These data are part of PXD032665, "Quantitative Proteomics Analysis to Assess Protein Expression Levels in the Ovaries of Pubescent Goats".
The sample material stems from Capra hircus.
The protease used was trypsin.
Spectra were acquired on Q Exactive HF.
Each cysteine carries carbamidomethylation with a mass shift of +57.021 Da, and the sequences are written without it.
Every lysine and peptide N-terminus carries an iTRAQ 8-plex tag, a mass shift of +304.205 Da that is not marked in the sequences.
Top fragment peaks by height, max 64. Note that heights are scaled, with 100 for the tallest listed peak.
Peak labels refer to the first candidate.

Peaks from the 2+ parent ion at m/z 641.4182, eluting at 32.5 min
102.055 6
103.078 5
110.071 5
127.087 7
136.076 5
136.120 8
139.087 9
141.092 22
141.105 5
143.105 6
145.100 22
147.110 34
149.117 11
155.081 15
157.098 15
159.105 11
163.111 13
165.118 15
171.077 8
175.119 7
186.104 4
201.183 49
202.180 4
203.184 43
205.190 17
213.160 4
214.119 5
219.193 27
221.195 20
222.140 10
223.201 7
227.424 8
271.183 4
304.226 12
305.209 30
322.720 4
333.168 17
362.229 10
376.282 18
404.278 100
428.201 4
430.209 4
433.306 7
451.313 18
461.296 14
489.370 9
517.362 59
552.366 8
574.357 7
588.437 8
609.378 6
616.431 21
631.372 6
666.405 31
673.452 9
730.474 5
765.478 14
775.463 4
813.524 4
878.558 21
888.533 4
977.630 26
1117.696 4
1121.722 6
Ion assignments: b1 404.278 | b2 517.362 | y4 666.405 | tag ion 305.209 | y6 878.558 | b3 616.431 | y1 451.313 | a1 376.282 | y5 765.478 | b4 673.452 | a2 489.370 | a3 588.437 | y2 552.366 | y1-H2O 433.306 | int(VGG) 214.119 | b5 730.474
Shortlist:
1. VLVGGTK - 99%
Formula: C44[13C]14H104N14[15N]2O15
Intensity explained: 39%
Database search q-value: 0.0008
Measured neutral mass: 1280.822 Da
Order not fixed by the main ion series: none